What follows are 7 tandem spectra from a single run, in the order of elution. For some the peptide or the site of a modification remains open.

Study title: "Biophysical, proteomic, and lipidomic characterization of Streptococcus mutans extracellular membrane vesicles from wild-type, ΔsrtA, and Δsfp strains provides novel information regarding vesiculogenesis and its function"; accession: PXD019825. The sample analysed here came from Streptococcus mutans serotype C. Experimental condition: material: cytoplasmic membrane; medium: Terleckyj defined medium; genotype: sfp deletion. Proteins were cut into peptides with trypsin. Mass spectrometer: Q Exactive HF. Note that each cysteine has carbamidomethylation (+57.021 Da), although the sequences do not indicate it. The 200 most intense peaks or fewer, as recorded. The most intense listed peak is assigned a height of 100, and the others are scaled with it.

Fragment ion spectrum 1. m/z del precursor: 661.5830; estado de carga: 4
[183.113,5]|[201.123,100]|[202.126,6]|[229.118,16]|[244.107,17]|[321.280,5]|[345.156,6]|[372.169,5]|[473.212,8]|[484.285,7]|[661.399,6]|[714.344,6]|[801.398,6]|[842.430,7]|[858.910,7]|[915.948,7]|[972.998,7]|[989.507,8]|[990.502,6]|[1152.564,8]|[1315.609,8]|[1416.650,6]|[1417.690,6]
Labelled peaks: a2 at 201.123, a2 13C at 202.126, b2 at 229.118, int. GW at 244.107, int. TGW at 345.156, int. TGWQ at 473.212, y4 at 484.285, y6 at 714.344, y13^2 at 801.398, y7 at 842.430, y14^2 at 858.910, y8 at 989.507, y8 13C at 990.502, y9 at 1152.564, y10 at 1315.609, y11 at 1416.650
Proposed sequence: DLTGWQIIDGKTYYFKDDHSIK
Assignment confidence: 90%

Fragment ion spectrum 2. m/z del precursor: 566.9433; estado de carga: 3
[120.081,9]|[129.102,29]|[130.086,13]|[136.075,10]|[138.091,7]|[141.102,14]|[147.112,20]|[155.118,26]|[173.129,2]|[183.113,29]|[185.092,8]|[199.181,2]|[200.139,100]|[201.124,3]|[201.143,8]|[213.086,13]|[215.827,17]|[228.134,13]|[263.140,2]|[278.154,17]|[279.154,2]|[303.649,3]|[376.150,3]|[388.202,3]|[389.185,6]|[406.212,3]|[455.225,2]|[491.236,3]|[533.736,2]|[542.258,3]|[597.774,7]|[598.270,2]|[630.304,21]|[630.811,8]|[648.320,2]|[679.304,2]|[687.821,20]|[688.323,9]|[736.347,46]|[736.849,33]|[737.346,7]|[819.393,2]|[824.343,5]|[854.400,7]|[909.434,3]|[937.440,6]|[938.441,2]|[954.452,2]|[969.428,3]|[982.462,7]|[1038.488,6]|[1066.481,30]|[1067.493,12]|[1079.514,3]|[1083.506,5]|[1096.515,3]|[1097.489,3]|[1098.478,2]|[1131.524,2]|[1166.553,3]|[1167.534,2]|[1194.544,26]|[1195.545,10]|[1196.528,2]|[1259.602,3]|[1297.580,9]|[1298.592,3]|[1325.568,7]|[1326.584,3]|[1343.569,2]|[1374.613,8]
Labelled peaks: y1-H2O at 129.102, y1-NH3 at 130.086, immonium Y at 136.075, y1 at 147.112, int. PD-CO at 185.092, a2 at 200.139, a2 13C at 201.143, int. PD at 213.086, b2 at 228.134, y2 at 278.154, int. PDY at 376.150, y3-H2O at 388.202, y3-NH3 at 389.185, y3 at 406.212, y11^3 at 491.236, y9^2 at 630.304, y9^2 13C at 630.811, y10-NH3^2 at 679.304, y10^2 at 687.821, y10^2 13C at 688.323, y11^2 at 736.347, y11^2 13C at 736.849, y11^2 13C2 at 737.346, y8-NH3 at 1079.514, y9 at 1259.602
Proposed sequence: NLPDYYRELEQMK
Assignment confidence: 99%

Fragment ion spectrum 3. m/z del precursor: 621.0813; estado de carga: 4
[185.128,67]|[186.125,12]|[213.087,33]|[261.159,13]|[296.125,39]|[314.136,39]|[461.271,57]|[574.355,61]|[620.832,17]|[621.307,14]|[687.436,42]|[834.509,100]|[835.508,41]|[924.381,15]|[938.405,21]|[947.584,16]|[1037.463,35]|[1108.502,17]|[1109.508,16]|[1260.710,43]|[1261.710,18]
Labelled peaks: b2 at 185.128, int. GK at 186.125, int. PD at 213.087, int. IF at 261.159, int. PDT-H2O at 296.125, int. PDT at 314.136, y4 at 461.271, y5 at 574.355, y6 at 687.436, y7 at 834.509, y7 13C at 835.508, y8 at 947.584, b11 at 1108.502, b11 13C at 1109.508, y11 at 1260.710, y11 13C at 1261.710
Proposed sequence: IAVSGEMHGPELPDTIFLLGKEK
Assignment confidence: 90%

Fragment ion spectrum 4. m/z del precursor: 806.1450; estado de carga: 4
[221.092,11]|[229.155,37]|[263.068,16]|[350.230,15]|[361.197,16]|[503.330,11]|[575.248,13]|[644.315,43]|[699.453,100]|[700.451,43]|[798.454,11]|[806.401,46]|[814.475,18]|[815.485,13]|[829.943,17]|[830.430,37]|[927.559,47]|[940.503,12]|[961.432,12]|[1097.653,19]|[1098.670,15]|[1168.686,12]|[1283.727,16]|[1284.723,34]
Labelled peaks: int. DM[+15.9949] at 263.068, y6^2 at 350.230, y4 at 503.330, b7 at 575.248, y6 at 699.453, y6 13C at 700.451, y7 at 814.475, y7 13C at 815.485, y15^2 at 829.943, y8 at 927.559, y10 at 1097.653, y11 at 1168.686, y12 at 1283.727
Proposed sequence: NSSAGTGFNAANGEWVDM[+15.9949]IDAGIIDPVKVTR
Assignment confidence: 90%

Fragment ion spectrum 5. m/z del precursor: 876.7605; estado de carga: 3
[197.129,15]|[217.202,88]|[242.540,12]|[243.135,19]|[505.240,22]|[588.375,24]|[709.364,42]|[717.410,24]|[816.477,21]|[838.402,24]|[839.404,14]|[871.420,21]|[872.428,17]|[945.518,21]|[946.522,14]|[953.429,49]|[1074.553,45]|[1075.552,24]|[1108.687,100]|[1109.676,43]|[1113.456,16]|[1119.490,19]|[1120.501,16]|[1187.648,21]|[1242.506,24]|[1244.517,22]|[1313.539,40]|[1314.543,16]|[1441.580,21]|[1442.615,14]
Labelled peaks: int. EL at 243.135, y5 at 588.375, b5 at 709.364, y6 at 717.410, y7 at 816.477, b6 at 838.402, b6 13C at 839.404, y8 at 945.518, y8 13C at 946.522, b7 at 953.429, y9 at 1074.553, y9 13C at 1075.552, b8 at 1113.456, b18-H2O^2 at 1119.490, y10 at 1187.648, b9 at 1242.506, b10 at 1313.539, b10 13C at 1314.543, b11 at 1441.580
Proposed sequence: YRFELEDCEAQLEEVETNLLK
Assignment confidence: 90%

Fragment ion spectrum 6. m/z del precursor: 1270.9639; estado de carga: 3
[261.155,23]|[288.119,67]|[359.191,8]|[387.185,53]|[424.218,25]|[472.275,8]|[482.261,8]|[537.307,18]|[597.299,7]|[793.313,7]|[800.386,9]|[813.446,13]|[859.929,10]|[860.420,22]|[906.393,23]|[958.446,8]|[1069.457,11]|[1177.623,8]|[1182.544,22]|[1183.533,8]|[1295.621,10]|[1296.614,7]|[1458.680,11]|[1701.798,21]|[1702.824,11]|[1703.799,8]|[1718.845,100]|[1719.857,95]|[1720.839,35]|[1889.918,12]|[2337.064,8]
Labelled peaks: y2 at 261.155, b3 at 288.119, a4 at 359.191, b4 at 387.185, y3 at 424.218, b5-H2O at 482.261, y4 at 537.307, b7 at 800.386, y6 at 813.446, y14^2 at 859.929, y9 at 1177.623, y14-NH3 at 1701.798, y14 at 1718.845, y14 13C at 1719.857
Proposed sequence: TGEVINWNGYQLVVAM[+15.9949]MGIPNTNDNHIYLLYNK
Assignment confidence: 45%
Other possibilities: TGEVINWNGYQLVVAMM[+15.9949]GIPNTNDNHIYLLYNK, probability 45%

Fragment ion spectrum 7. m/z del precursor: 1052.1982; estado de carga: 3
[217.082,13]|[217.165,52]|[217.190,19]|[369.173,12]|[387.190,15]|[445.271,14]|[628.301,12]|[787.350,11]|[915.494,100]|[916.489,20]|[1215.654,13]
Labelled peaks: int. DT at 217.082, b4-H2O at 369.173, b4 at 387.190, y4 at 445.271, y8 at 915.494
Proposed sequence: AVDTLGEEAAAVFDAHLMVLADPEMIGQIK
Assignment confidence: 60%